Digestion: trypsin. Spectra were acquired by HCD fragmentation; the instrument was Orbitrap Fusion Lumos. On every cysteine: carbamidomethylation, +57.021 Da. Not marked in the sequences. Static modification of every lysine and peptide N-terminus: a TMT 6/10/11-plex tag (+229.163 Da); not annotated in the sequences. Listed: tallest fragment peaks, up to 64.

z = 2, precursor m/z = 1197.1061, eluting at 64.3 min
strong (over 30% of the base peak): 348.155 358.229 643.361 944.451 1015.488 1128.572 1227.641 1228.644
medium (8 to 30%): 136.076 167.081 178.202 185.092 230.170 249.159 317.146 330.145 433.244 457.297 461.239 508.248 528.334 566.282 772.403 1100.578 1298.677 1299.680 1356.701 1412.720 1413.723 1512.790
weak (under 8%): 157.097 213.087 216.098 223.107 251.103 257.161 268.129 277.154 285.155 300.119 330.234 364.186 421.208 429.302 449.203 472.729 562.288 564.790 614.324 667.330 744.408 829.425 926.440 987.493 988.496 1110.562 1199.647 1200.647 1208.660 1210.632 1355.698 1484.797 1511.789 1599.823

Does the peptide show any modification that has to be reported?
None to report.

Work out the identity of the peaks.
566.282 → y5
667.330 → y6 +T
358.229 → b1 +Q
457.297 → b2 +V
528.334 → b3 +A
643.361 → b4 +D
772.403 → b5 +E
829.425 → b6 +G
944.451 → b7 +D
1015.488 → b8 +A
1128.572 → b9 +L
1227.641 → b10 +V
1298.677 → b11 +A
1355.698 → b12 +G
1412.720 → b13 +G
1511.789 → b14 +V
364.186 → y3-18
926.440 → b7-18
1110.562 → b9-18
330.234 → a1
429.302 → a2
744.408 → a5
987.493 → a8
1100.578 → a9
1199.647 → a10
157.097 → internal-GV
167.081 → internal-PS-18
185.092 → internal-PS
216.098 → internal-SQ
223.107 → internal-SY-28
249.159 → internal-YL-28
251.103 → internal-SY
277.154 → internal-YL
285.155 → internal-VAGG
317.146 → internal-SQT
330.145 → internal-PSY-18
348.155 → internal-PSY
449.203 → internal-TPSY
461.239 → internal-PSYL
136.076 → imm. Y
230.170 → cleaved tag
988.496 → a8 M+1
1200.647 → a10 M+1
1228.644 → b10 M+1
1299.680 → b11 M+1
1356.701 → b12 M+1
1413.723 → b13 M+1
1512.790 → b14 M+1

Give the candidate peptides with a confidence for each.
QVADEGDALVAGGVSQTPSYLS (confidence 99%)

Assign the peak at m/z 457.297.
You are looking at b2 at m/z 457.297, which corresponds to the first 2 residues (QV), charge 1+.

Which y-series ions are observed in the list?
y5 and y6.

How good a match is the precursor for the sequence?
The theoretical value, m/z 1197.1053, yields a relative error of +0.7 ppm.